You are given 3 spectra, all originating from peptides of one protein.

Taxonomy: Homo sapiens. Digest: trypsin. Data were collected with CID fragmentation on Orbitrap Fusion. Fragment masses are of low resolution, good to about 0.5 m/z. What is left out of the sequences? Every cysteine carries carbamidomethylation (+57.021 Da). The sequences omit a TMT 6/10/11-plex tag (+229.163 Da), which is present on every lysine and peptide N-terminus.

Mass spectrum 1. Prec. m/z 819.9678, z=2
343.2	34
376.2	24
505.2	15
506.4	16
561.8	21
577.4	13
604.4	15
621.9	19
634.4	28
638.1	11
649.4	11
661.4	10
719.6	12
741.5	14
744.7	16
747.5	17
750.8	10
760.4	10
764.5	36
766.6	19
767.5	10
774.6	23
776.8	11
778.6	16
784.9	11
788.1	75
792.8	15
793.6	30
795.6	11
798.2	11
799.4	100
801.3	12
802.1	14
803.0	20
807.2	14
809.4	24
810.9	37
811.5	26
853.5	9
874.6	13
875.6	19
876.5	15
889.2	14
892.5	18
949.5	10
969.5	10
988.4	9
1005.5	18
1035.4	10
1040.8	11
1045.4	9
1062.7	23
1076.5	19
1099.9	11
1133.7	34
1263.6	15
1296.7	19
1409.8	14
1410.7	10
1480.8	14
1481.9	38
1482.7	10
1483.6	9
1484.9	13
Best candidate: LYAGLQCVEK
Match probability: 0.99
Assigned peaks: 810.9 -> prec-H2O^2, 764.5 -> y(4), 343.2 -> b(1), 1133.7 -> y(8), 634.4 -> b(4), 376.2 -> y(1), 1062.7 -> y(7), 1296.7 -> y(9), 875.6 -> b(6), 1005.5 -> y(6), 892.5 -> y(5), 747.5 -> b(5), 506.4 -> b(2), 505.2 -> y(2), 1263.6 -> b(9), 604.4 -> y(3), 577.4 -> b(3), 1035.4 -> b(7)

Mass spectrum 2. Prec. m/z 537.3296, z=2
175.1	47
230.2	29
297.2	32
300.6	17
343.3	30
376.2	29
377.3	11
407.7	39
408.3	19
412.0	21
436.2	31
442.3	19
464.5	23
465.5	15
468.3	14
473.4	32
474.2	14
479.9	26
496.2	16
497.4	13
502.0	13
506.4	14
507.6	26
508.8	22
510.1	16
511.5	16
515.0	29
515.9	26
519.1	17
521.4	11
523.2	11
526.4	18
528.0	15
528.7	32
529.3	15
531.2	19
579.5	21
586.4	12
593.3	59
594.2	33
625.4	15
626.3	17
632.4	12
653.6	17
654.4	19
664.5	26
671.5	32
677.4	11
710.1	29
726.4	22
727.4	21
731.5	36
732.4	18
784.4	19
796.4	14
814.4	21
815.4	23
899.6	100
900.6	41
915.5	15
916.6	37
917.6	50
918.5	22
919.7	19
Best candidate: LVTQLDR
Match probability: 0.98
Assigned peaks: 899.6 -> b(6), 175.1 -> y(1), 900.6 -> b(6)+i, 731.5 -> y(6), 671.5 -> b(4), 528.7 -> prec-H2O^2, 343.3 -> b(1), 531.2 -> y(4), 442.3 -> b(2), 784.4 -> b(5), 732.4 -> y(6)+i, 632.4 -> y(5)

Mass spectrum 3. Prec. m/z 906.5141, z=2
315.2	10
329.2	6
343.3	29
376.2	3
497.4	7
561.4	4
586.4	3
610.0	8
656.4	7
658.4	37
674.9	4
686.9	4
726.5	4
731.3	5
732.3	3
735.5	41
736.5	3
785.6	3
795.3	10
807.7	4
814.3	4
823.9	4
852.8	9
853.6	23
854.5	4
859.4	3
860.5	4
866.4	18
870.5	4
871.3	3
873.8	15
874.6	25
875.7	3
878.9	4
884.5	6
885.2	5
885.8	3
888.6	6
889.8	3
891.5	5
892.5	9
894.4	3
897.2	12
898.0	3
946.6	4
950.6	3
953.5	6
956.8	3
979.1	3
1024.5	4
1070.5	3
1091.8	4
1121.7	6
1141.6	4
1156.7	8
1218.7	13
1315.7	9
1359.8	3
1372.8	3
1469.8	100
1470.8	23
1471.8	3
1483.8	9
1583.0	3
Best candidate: LPGPPPASPIPTEGPR
Match probability: 0.99
Assigned peaks: 1469.8 -> y(15), 735.5 -> y(15)^2, 658.4 -> y(13)^2, 343.3 -> b(1), 1470.8 -> y(15)+i, 866.4 -> y(8), 1218.7 -> y(12), 897.2 -> prec-H2O^2, 315.2 -> a(1), 1315.7 -> y(13), 1483.8 -> b(13), 610.0 -> y(12)^2, 1156.7 -> b(10), 656.4 -> y(6), 497.4 -> b(3), 1121.7 -> y(11), 329.2 -> y(3), 953.5 -> y(9), 686.9 -> y(14)^2, 946.6 -> b(8), 1024.5 -> y(10), 561.4 -> y(11)^2, 1372.8 -> y(14), 859.4 -> b(7)

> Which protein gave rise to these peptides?
Pecanex-like protein 3 (PCNX3, Q9H6A9).